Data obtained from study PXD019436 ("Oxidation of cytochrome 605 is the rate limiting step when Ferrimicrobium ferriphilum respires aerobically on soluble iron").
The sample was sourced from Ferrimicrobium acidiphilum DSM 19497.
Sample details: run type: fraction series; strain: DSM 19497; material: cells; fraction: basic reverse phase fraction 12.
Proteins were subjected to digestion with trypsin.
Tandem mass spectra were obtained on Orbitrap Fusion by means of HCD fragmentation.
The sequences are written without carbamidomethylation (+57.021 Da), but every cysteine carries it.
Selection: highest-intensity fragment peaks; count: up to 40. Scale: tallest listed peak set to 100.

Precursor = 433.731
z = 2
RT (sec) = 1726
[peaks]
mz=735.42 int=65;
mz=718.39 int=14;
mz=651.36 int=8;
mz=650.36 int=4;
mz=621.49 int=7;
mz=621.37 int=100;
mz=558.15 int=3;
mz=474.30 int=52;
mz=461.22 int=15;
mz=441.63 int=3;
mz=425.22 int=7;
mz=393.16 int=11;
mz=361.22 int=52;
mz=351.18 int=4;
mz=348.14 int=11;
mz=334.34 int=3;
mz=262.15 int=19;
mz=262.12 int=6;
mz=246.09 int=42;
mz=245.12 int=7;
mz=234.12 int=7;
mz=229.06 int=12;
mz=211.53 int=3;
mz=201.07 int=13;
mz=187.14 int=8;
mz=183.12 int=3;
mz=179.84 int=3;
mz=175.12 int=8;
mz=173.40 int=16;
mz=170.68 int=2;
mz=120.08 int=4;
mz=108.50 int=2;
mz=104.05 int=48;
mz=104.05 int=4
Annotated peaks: y1 = 175.12, y2 = 262.15, y3 = 361.22, y4 = 474.30, y5 = 621.37, y6 = 735.42, b2 = 246.09, b3 = 393.16, y2-NH3 = 245.12, y6-NH3 = 718.39, b2-NH3 = 229.06, parent-NH3++ = 425.22, internal NF-CO = 234.12, internal NF = 262.12, immonium M = 104.05, immonium F = 120.08
Top candidate: MNFLVSR
Estimated confidence: 99%
Intensity explained: 80%
Protein: Inner membrane protein YghB (yghB2, A0A0D8FX90)
Protein positions: 1-7
Species: Ferrimicrobium acidiphilum
Precursor neutral mass: 865.447 Da